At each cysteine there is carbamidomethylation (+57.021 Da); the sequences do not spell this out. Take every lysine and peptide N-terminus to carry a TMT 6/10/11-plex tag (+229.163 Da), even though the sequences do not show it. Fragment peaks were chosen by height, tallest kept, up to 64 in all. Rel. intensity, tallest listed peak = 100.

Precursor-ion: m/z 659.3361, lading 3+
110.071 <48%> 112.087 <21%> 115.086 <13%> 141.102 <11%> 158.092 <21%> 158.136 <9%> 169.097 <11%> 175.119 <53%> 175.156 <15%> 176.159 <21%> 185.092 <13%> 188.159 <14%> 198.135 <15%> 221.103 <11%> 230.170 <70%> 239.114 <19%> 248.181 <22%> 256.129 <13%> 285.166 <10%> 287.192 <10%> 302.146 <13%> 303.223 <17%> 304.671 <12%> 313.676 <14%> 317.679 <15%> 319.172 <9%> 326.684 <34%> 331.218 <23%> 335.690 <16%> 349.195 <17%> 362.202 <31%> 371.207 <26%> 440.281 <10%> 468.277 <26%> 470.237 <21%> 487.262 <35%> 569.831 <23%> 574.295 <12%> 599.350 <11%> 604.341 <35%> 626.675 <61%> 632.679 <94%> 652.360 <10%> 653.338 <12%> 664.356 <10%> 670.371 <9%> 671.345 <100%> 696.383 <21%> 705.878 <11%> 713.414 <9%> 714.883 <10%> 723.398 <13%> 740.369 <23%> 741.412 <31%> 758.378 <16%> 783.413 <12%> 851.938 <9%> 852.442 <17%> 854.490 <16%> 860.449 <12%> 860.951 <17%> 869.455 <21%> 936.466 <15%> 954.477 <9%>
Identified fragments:
- y1, 175.12
- y3, 319.17
- y5, 487.26
- y6, 574.30
- y7, 671.35
- b1, 331.22
- b2, 468.28
- b3^2+, 285.17
- b4, 670.37
- b4^2+, 335.69
- b5, 741.41
- b5^2+, 371.21
- b6, 854.49
- b9^2+, 569.83
- y1-17, 158.09
- y3-17, 302.15
- y5-17, 470.24
- y8-98, 740.37
- y15-98^2+, 705.88
- b4-18, 652.36
- b4-18^2+, 326.68
- b5-18, 723.40
- b5-18^2+, 362.20
- b10-98^2+, 604.34
- b12-98^2+, 696.38
- a1, 303.22
- a2, 440.28
- a5, 713.41
- precursor-98^3+, 626.68
- PA-28 internal, 141.10
- PA internal, 169.10
- PS internal, 185.09
- HT-18 internal, 221.10
- HT internal, 239.11
- SPA internal, 256.13
- imm. H, 110.07
- imm. R-17, 112.09
- intact tag, 230.17
Peptide candidates:
* THTTALAGRS(+79.97)PSPASGR, probability 98%
Modified residues: phosphorylation on S10
Elemental formula: C76[13C]4H136N26[15N]O29P
Theoretical neutral mass: 1974.9839 Da
Intensity explained: 68%
Cleavages seen: 12 of 16
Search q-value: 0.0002
Observed mass: 1974.986 Da

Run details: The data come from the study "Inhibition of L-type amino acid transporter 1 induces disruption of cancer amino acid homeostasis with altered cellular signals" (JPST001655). The sample is from Homo sapiens. Phosphoproteomics of three human biliary tract cancer cell lines treated briefly with the LAT1 inhibitor JPH203 versus untreated controls. Cells were treated for 15 or 30 minutes to find immediate phosphorylation signaling changes. Protease: trypsin. Tandem mass spectra were obtained on Q Exactive.